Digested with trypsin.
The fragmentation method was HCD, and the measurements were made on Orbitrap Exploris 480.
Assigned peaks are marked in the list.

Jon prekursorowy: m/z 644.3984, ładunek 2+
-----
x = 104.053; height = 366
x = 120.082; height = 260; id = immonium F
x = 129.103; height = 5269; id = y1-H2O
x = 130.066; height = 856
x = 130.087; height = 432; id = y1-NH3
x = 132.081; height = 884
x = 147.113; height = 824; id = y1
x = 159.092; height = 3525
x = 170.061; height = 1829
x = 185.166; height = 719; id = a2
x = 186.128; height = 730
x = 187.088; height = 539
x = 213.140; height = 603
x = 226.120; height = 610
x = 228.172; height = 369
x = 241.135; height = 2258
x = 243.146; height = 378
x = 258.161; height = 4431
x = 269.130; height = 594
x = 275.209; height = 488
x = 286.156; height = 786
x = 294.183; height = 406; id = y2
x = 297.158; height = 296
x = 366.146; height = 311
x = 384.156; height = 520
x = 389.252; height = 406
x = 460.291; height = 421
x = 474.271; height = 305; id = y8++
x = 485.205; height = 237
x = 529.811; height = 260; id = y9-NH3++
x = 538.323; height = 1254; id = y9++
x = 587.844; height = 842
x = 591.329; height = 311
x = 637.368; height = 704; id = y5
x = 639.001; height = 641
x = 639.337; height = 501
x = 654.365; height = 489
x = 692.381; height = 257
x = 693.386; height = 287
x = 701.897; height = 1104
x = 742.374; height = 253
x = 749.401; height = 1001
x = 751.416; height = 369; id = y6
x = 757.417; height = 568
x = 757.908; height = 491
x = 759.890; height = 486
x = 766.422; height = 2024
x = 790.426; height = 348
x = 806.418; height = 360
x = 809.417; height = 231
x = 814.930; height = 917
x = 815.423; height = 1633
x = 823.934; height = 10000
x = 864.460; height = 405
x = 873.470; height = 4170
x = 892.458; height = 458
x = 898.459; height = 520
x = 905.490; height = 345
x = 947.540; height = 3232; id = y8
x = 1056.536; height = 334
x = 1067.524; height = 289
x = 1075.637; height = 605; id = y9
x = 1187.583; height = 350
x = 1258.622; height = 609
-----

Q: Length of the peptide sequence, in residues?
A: The peptide has 11 residues.

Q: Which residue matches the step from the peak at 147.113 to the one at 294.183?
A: Gap 147.070: phenylalanine (F), residue mass 147.068.

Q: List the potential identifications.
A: IVKPVNPFVFK
Match confidence: 99%
Not ruled out: none
Looks chimeric with: WVDELDRLGVGTMANKK (3+, m/z 644.68): y2 275.21, b2 286.16, y3 389.25, y4 460.29, y5 591.33, y6 692.38, y7 749.40, y9 905.49